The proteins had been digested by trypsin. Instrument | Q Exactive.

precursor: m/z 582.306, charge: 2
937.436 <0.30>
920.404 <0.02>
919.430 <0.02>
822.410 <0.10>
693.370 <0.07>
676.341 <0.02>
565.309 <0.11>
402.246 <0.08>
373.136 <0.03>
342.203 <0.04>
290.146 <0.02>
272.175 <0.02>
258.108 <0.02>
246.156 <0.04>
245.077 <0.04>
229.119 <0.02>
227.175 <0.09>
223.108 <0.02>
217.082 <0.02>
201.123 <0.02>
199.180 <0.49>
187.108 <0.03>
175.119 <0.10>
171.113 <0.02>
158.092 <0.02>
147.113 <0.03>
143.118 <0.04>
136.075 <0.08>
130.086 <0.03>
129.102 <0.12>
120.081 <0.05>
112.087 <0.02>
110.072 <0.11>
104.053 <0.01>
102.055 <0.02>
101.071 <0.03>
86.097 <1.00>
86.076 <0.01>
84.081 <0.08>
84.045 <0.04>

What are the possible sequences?
IIDEQYGVAR (0.99)

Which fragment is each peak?
86.097,imm(L/I)
199.180,a2
937.436,y8
565.309,y5
175.119,y1
822.410,y7
227.175,b2
136.075,imm(Y)
402.246,y4
693.370,y6
143.118,int. VA-CO
246.156,y2
245.077,int. DE
84.045,imm(E-H2O)
342.203,b3
373.136,int. DEQ
101.071,imm(Q)
102.055,imm(E)
217.082,int. DE-CO
171.113,int. VA
158.092,y1-NH3
229.119,int. ID
112.087,imm(R-NH3)
919.430,y8-H2O
201.123,int. ID-CO
920.404,y8-NH3
676.341,y6-NH3
258.108,int. EQ

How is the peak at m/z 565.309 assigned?
The identity of the m/z 565.309 peak is y5: the last 5 residues (YGVAR), charge 1+.

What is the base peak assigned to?
The peak at m/z 86.097 is imm(L/I): the immonium ion of leucine or isoleucine.

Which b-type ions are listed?
b2 and b3.

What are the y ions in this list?
y1, y2, y4, y5, y6, y7 and y8.